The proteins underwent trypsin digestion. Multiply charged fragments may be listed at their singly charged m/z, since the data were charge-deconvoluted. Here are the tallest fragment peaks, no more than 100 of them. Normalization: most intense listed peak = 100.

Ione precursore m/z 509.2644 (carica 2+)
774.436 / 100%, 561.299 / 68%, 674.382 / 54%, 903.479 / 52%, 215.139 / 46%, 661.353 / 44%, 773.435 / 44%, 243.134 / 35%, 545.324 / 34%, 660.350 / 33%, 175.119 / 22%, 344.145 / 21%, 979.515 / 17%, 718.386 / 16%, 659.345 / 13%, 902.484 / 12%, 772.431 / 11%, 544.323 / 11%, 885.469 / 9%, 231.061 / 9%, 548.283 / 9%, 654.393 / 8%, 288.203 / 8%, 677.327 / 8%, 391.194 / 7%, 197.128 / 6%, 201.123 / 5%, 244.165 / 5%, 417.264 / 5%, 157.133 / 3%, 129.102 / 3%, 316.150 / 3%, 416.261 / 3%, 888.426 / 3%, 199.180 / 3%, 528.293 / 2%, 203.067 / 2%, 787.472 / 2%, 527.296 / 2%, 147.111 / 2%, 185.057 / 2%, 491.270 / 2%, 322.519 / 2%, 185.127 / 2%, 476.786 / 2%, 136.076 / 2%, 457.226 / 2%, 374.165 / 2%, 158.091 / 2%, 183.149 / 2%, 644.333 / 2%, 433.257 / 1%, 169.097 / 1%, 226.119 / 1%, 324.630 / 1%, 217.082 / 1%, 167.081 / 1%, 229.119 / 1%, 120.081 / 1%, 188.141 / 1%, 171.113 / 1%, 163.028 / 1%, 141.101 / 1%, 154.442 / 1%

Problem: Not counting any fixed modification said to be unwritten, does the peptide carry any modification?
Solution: No reportable modification.

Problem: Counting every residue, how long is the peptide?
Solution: 9 residues in total.

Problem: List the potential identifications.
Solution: DDIIAVTDR (confidence 99%)

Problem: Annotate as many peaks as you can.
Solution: 158.091 = y1-NH3, 175.119 = y1, 203.067 = a2, 231.061 = b2, 316.150 = a3, 344.145 = b3, 374.165 = y3-NH3, 391.194 = y3, 457.226 = b4, 561.299 = y5, 674.382 = y6, 787.472 = y7, 885.469 = y8-NH3

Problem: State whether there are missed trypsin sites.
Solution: None present.